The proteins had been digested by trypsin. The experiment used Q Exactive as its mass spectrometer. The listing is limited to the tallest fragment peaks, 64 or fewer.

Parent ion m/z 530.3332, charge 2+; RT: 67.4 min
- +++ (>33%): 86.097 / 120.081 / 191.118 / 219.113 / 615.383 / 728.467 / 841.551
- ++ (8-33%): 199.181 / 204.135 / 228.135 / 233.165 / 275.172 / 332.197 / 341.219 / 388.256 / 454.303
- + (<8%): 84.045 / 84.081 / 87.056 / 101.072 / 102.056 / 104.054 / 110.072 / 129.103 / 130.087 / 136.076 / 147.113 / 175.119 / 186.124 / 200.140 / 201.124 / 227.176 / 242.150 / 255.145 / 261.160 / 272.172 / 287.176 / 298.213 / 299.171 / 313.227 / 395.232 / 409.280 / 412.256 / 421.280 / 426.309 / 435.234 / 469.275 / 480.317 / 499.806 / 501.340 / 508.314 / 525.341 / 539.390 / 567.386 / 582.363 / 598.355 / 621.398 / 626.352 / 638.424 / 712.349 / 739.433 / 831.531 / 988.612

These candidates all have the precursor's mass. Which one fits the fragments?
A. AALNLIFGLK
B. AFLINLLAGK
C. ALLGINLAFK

Final answer: B, AFLINLLAGK.

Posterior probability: 99%
Peak identities: imm(K-NH3) = 84.081, imm(L/I) = 86.097, imm(N) = 87.056, imm(F) = 120.081, y1-H2O = 129.103, y1-NH3 = 130.087, y1 = 147.113, y2-H2O = 186.124, a2 = 191.118, int. LI-CO = 199.181, int. IN-CO = 200.140, y2 = 204.135, b2 = 219.113, int. LI = 227.176, int. IN = 228.135, int. FL-CO = 233.165, int. LAG = 242.150, int. FL = 261.160, y3 = 275.172, int. LLA = 298.213, b3 = 332.197, int. LIN = 341.219, y4 = 388.256, int. NLLA = 412.256, y8²⁺ = 421.280, int. LINL = 454.303, y5 = 501.340, y6-NH3 = 598.355, y6 = 615.383, y7 = 728.467, y8 = 841.551, y9 = 988.612